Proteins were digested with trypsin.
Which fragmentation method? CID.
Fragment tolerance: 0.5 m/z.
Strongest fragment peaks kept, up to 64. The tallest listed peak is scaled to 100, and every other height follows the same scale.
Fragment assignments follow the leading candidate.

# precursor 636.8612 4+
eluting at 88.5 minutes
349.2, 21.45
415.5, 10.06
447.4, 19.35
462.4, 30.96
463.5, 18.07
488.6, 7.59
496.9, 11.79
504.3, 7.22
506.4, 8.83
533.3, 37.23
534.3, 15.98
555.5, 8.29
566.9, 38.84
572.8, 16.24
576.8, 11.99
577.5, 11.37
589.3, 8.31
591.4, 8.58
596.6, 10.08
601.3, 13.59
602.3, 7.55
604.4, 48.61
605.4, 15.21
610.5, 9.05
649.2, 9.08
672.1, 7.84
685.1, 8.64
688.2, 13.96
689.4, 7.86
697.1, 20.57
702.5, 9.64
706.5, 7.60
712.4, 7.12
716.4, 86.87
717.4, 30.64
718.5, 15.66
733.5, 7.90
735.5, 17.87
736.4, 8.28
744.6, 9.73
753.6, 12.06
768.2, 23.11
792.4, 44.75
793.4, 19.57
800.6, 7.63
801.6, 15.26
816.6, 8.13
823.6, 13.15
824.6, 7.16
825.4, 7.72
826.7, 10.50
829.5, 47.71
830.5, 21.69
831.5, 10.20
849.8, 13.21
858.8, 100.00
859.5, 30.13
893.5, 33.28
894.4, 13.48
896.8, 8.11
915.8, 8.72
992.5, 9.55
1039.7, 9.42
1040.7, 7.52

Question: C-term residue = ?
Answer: K = lysine.

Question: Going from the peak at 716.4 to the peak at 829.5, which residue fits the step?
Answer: Delta = 113.1; match: leucine or isoleucine (L/I) (residue mass 113.1).

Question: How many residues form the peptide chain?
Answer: It has 24 residues.

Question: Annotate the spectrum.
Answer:
858.8 y17++
716.4 b6
604.4 y6
829.5 b7
792.4 y8
533.3 y5
893.5 y9
462.4 y4
717.4 b6 13C
830.5 b7 13C
349.2 y3
697.1 y14++
793.4 y8 13C
447.4 y9++
735.5 y7
534.3 y5 13C
605.4 y6 13C
894.4 y9 13C
753.6 y15++
496.9 y10++
826.7 b15++
992.5 y10
1039.7 b9
589.3 a5
736.4 y7 13C
1040.7 b9 13C
504.3 b4

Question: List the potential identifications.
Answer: MLQMLVLPLIISSLVTGMAALDSK (prob. 99%)

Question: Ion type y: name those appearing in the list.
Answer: y3, y4, y5, y6, y7, y8, y9, y10, y14, y15 and y17.

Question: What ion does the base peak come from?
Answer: m/z 858.8 is due to y17++, that is, the last 17 residues (PLIISSLVTGMAALDSK), charge 2+.

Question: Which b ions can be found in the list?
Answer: b4, b6, b7, b9 and b15.

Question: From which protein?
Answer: Excitatory amino acid transporter 1 (Slc1a3, P56564, Mus musculus), residues 91 to 114; number of other genes with the same peptide: 1.